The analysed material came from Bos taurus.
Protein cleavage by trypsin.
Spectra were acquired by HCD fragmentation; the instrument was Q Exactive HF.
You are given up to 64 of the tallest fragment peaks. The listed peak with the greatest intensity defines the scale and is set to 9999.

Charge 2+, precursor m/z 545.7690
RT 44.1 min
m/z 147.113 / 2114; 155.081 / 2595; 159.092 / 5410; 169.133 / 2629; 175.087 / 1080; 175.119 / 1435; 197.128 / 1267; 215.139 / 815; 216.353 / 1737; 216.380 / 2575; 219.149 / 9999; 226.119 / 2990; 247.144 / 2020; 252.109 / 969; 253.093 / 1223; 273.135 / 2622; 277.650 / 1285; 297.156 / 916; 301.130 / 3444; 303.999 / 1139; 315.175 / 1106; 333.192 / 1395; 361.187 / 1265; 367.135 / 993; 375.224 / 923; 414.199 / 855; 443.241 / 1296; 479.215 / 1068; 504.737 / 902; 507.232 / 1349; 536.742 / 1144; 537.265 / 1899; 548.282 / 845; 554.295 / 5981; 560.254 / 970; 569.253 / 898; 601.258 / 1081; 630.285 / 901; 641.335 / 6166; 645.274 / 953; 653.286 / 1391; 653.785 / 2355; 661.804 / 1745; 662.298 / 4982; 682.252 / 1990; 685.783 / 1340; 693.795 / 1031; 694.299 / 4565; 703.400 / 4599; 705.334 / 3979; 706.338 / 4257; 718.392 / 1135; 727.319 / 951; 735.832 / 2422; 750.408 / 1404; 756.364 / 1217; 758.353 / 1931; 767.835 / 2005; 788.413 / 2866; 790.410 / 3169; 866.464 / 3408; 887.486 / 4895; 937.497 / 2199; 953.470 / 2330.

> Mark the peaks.
y1 +K = 147.113 | y2 +W = 333.192 | y6 = 790.410 | y7 +Y = 953.470 | b2 +HY = 301.130 | b5 +SLE = 630.285 | b6 +Q = 758.353 | y3-H2O = 443.241 | a2 = 273.135 | W immonium = 159.092

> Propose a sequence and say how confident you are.
HYSLEQWK (98%)
Further peaks fit a co-eluting peptide: GPAYGLSAEVK/2 at m/z 546.29, with b2 = 155.081 | b3 = 226.119 | y3 = 375.224 | y7 = 703.400 | y8 = 866.464 | y9 = 937.497